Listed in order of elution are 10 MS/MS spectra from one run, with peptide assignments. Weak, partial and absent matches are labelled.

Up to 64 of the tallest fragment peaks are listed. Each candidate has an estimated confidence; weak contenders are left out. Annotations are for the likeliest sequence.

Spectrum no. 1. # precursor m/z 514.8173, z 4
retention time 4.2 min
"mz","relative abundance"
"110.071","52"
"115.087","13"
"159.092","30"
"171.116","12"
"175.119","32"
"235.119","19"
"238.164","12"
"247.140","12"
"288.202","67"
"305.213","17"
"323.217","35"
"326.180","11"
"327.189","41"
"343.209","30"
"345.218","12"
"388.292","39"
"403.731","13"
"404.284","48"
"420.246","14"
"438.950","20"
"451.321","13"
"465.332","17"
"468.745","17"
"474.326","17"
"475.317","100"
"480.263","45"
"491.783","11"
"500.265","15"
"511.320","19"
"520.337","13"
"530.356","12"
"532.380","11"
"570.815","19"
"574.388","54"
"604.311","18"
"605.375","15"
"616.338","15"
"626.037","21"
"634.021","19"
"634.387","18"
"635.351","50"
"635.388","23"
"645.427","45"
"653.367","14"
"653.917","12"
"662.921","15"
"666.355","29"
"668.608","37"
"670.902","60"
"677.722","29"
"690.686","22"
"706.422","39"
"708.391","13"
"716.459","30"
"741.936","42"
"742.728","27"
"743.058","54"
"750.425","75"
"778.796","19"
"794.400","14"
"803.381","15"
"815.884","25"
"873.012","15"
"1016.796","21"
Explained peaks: b2 at 475.317; y6 at 750.425; y2 at 288.202; y9++ at 670.902; b3 at 574.388; imm H at 110.071; y5-H2O at 635.351; b1 at 404.284; b4 at 645.427; y11++ at 741.936; y5++ at 327.189; y10++ at 706.422; y1 at 175.119; b5 at 716.459; y8++ at 635.388; internal PH at 235.119; intact tag at 305.213; y5 at 653.367; internal SK[+304.2071] at 520.337; b8++ at 653.917
Sequences that fit: {"[+304.2071]-VAVAAASK[+304.2071]PHVEIR": 0.99}
Chemical formula: C80[13C]14H160N22[15N]4O24; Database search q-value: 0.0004; Protein's organism: Homo sapiens

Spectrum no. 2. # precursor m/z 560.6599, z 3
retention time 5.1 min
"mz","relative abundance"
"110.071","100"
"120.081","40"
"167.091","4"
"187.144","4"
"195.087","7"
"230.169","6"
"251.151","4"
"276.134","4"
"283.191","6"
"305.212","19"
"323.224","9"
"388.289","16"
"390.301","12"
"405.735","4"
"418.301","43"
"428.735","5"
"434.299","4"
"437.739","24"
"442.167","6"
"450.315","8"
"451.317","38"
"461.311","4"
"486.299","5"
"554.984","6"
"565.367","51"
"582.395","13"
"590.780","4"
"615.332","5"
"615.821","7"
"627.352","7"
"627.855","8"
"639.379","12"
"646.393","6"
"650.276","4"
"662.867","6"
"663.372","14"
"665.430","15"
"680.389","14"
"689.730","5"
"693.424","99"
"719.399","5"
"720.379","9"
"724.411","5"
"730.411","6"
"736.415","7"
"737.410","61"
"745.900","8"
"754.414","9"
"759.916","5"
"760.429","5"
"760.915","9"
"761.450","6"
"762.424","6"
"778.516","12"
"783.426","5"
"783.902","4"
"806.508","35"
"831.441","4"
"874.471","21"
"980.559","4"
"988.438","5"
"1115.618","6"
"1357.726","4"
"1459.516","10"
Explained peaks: imm H at 110.071; b3 at 693.424; y4 at 737.410; b2 at 565.367; b1 at 418.301; imm F at 120.081; y1 at 451.317; b4 at 806.508; y5++ at 437.739; y5 at 874.471; intact tag at 305.212; a3 at 665.430; y3 at 680.389; a4 at 778.516; a1 at 390.301; y4-NH3 at 720.379; internal HG at 195.087; precursor-NH3+++ at 554.984; y7 at 1115.618; b8++ at 615.332; y5-H2O++ at 428.735; y4-H2O at 719.399; internal HG-CO at 167.091; internal FQ at 276.134; internal IH at 251.151; y1-NH3 at 434.299
Sequences that fit: {"[+304.2071]-LFQIHGNDK[+304.2071]": 0.99}
Chemical formula: C64[13C]14H124N16[15N]4O20; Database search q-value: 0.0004; Protein's organism: Homo sapiens

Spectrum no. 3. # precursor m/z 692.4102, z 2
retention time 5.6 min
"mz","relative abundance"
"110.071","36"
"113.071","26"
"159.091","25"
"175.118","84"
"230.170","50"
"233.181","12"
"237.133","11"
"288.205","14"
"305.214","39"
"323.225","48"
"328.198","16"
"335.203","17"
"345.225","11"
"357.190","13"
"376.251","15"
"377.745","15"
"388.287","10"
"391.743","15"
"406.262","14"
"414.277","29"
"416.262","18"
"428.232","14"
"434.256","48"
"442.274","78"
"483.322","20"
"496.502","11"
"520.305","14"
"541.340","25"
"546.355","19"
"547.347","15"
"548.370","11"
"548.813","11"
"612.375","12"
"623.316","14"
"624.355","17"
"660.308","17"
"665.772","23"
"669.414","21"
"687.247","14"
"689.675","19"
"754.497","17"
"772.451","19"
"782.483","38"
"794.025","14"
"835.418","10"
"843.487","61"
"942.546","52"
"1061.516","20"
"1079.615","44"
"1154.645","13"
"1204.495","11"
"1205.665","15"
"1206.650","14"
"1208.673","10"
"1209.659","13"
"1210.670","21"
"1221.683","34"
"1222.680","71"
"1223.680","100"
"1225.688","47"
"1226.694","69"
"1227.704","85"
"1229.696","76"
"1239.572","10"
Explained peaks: y1 at 175.118; b1 at 442.274; y8 at 843.487; y9 at 942.546; intact tag at 305.214; b5 at 782.483; imm H at 110.071; a1 at 414.277; b2 at 541.340; imm W at 159.091; y7 at 772.451; y4 at 416.262; y3-NH3 at 328.198; b5++ at 391.743; b7++ at 520.305; y2 at 288.205; internal AGLW at 428.232; internal GLW at 357.190; b3 at 612.375; y3 at 345.225; b8++ at 548.813
Sequences that fit: {"[+304.2071]-HVAGLWAGLR": 0.99}
Chemical formula: C58[13C]7H103N17[15N]2O14; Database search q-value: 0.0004; Protein's organism: Homo sapiens

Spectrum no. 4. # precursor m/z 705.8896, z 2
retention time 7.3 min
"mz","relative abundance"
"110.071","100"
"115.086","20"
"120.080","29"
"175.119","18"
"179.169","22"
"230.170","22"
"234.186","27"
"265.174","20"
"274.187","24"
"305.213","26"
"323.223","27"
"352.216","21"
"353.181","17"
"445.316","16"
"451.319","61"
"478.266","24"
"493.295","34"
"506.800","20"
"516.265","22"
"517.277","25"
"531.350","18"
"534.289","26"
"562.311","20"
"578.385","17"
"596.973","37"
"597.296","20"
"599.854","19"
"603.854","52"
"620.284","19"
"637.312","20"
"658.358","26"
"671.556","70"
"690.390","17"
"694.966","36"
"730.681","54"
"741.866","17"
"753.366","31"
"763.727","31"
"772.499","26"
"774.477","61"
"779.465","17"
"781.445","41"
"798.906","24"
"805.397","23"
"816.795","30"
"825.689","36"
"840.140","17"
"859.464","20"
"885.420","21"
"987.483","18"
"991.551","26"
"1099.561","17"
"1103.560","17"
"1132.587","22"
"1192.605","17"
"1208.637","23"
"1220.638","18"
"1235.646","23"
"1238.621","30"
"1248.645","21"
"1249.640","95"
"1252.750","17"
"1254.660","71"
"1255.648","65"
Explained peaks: b5 at 774.477; b2 at 493.295; imm F at 120.080; intact tag at 305.213; y7 at 805.397; y5 at 637.312; y5-NH3 at 620.284; y1 at 175.119; a3 at 578.385
Sequences that fit: {"[+304.2071]-TSLPAPMFSR": 0.90}
Chemical formula: C57[13C]7H104N14[15N]2O17S; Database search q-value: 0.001; Protein's organism: Homo sapiens

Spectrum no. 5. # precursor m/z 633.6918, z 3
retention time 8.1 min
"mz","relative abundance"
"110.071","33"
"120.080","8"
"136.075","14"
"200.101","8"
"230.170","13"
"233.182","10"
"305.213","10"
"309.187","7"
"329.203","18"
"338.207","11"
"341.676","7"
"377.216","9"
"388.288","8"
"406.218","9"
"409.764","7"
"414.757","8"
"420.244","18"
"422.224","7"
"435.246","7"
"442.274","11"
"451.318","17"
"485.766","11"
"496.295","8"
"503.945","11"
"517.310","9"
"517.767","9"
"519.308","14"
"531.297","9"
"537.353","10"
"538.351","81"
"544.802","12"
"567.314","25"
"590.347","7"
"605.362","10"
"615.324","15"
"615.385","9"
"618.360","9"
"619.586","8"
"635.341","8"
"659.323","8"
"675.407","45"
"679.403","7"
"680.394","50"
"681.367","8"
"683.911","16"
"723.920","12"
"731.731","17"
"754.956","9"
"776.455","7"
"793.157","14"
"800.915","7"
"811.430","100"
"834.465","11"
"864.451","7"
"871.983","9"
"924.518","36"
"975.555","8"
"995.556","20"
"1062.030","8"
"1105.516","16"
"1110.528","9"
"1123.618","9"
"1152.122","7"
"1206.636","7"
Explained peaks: b4 at 811.430; y2 at 538.351; b3 at 680.394; y3 at 675.407; b5 at 924.518; imm H at 110.071; b2 at 567.314; b6 at 995.556; b1 at 420.244; y3-H2O++ at 329.203; y1 at 451.318; y3++ at 338.207; intact tag at 305.213; b7 at 1123.618; b9++ at 681.367; internal AQ at 200.101; y6 at 975.555; imm F at 120.080; b8-H2O at 1206.636; y4 at 776.455
Sequences that fit: {"[+304.2071]-DFLMLAQTHSK[+304.2071]": 0.99}
Chemical formula: C73[13C]14H141N17[15N]4O23S; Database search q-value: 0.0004; Protein's organism: Homo sapiens

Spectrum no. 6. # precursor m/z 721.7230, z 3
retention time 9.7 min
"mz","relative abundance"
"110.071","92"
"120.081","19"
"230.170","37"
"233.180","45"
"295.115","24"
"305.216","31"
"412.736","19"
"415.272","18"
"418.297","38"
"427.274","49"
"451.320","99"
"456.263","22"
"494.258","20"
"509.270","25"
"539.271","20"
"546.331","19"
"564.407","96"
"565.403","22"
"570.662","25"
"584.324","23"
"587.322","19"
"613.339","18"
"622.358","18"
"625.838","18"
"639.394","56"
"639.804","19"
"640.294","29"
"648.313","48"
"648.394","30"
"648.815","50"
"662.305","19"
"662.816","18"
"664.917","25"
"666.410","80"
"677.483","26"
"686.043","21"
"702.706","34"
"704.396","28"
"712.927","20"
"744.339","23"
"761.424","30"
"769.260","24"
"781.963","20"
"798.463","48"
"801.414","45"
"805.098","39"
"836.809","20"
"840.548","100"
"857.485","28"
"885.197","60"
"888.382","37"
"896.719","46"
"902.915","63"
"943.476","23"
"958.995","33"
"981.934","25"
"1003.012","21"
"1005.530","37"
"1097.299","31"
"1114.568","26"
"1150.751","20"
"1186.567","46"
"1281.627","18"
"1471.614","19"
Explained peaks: y4 at 840.548; y1 at 451.320; y2 at 564.407; imm H at 110.071; b3 at 666.410; b7 at 1186.567; b1 at 418.297; intact tag at 305.216; b3-H2O at 648.394; y3 at 677.483; b8++ at 662.305; imm F at 120.081
Sequences that fit: {"[+304.2071]-ITFMC[+57.0215]NDHYILK[+304.2071]": 0.99}
Chemical formula: C86[13C]14H157N19[15N]4O25S2; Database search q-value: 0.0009; Protein's organism: Homo sapiens

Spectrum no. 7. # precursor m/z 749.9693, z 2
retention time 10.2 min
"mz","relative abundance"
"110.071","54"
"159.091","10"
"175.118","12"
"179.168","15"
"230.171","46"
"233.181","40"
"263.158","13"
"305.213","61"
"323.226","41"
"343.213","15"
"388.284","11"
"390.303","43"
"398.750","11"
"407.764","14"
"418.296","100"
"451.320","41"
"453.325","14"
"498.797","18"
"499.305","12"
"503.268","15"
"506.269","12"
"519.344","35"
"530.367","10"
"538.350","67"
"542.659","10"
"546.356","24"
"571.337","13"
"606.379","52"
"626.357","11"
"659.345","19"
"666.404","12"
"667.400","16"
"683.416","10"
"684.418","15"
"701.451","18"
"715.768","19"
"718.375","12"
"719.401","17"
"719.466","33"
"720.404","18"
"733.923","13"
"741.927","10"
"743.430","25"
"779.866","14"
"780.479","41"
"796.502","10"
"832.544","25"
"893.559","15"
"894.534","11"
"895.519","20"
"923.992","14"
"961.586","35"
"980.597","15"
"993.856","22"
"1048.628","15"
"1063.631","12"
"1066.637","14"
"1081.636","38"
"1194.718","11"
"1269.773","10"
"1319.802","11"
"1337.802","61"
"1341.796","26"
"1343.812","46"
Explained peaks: b1 at 418.296; y2 at 538.350; intact tag at 305.213; b3 at 606.379; a1 at 390.303; y1 at 451.320; y4 at 780.479; y7 at 1081.636; b2 at 519.344; b6 at 961.586; b4 at 719.466; b5 at 832.544; b4-H2O at 701.451; y3 at 667.400; y6 at 980.597; b7 at 1048.628; y5 at 893.559; y7-H2O at 1063.631
Sequences that fit: {"[+304.2071]-LTSLLESK[+304.2071]": 0.99}
Chemical formula: C55[13C]14H121N11[15N]4O20; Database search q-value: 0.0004; Protein's organism: Homo sapiens

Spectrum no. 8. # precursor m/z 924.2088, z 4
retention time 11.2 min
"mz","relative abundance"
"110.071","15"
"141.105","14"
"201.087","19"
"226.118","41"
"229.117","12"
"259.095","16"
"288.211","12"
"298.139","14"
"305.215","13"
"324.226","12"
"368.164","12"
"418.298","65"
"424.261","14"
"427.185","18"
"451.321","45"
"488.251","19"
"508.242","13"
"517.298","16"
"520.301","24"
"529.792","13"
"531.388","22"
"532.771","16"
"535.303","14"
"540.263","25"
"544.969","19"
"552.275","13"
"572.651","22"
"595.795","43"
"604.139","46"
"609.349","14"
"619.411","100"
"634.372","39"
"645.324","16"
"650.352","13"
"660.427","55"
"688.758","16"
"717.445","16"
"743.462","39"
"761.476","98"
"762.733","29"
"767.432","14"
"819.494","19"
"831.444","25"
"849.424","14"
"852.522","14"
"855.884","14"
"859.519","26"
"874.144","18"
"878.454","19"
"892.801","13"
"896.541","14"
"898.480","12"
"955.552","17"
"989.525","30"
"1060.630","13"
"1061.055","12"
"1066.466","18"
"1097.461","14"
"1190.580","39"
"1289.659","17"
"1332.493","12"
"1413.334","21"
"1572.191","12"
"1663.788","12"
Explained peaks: y3 at 619.411; y1 at 451.321; b3 at 634.372; b9-H2O at 1190.580; internal PAEEL at 540.263; y5 at 819.494; internal PAEE at 427.185; b10-H2O at 1289.659; b2-H2O at 517.298; b2 at 535.303; internal PAE at 298.139; y7-H2O++ at 529.792; intact tag at 305.215
Sequences that fit: {"[+304.2071]-TEVEETAGSVPAEELVEMDAEPQEAEPAK[+304.2071]": 0.60}

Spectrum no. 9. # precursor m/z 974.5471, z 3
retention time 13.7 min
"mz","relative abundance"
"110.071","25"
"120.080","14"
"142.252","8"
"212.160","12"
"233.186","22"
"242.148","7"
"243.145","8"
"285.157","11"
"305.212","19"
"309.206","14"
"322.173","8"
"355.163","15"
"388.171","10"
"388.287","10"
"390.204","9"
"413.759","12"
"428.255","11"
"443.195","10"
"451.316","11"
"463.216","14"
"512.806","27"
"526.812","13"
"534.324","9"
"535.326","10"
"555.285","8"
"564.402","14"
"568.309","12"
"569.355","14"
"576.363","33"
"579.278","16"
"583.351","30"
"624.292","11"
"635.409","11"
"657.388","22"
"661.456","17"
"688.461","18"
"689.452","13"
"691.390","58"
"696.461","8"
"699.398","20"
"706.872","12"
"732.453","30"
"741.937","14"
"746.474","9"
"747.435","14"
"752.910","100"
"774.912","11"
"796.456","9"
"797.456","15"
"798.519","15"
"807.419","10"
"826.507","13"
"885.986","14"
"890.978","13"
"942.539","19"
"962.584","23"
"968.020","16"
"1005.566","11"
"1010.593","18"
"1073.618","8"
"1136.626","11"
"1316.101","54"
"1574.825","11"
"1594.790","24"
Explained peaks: y11-H2O++ at 752.910; b10-H2O++ at 691.390; b3 at 576.363; y4-CH4SO at 732.453; b8++ at 583.351; imm H at 110.071; y3 at 699.398; intact tag at 305.212; y6 at 1010.593; a4 at 661.456; a5 at 798.519; internal FSID at 463.216; imm F at 120.080; b4 at 689.452; b5 at 826.507; b7++ at 526.812; b14-H2O++ at 890.978; b5++ at 413.759; internal NGL at 285.157; y1 at 451.316; y3-CH4SO at 635.409; y4 at 796.456; internal ELF at 390.204
Sequences that fit: {"[+304.2071]-GITLHPELFSIDNGLLTPTM[+15.9949]K[+304.2071]": 0.90}
Chemical formula: C120[13C]14H219N27[15N]4O38S; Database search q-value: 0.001; Protein's organism: Homo sapiens

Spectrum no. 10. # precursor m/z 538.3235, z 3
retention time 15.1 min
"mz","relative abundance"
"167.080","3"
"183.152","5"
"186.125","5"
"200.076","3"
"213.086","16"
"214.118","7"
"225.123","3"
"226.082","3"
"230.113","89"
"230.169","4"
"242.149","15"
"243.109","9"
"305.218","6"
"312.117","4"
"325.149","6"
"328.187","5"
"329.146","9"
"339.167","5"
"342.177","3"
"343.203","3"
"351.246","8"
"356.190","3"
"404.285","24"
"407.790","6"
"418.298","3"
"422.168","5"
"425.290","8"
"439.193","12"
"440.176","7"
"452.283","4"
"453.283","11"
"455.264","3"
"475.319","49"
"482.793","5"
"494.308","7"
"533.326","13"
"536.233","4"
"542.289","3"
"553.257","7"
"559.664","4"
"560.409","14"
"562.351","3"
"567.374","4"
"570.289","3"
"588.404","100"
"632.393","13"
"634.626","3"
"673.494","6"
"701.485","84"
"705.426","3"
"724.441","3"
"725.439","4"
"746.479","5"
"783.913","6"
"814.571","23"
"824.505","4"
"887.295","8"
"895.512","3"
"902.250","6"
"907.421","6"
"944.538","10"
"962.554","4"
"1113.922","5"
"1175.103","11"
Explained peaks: b3 at 588.404; y2 at 230.113; b4 at 701.485; b2 at 475.319; b1 at 404.285; b5 at 814.571; y2-NH3 at 213.086; internal LQ at 242.149; a3 at 560.409; internal NVD at 329.146; internal QN at 243.109; internal NV at 214.118; a4 at 673.494; internal VDL at 328.187; internal NV-CO at 186.125; internal LQN at 356.190; internal QNV at 342.177
Sequences that fit: {"[+304.2071]-VALILQNVDLPN": 0.99}
Chemical formula: C67[13C]7H126N16[15N]2O21; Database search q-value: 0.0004; Protein's organism: Homo sapiens

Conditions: The sample was obtained from Homo sapiens. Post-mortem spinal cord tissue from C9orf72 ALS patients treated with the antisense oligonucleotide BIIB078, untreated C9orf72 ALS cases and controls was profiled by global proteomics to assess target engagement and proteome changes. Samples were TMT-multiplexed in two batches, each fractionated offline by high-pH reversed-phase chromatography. Sample details: run type: fraction series; material: spinal cord tissue; extract: high-pH reversed-phase peptide fraction; fraction: 23. The proteins were cleaved with trypsin. Run on Orbitrap Astral, fragmented with HCD.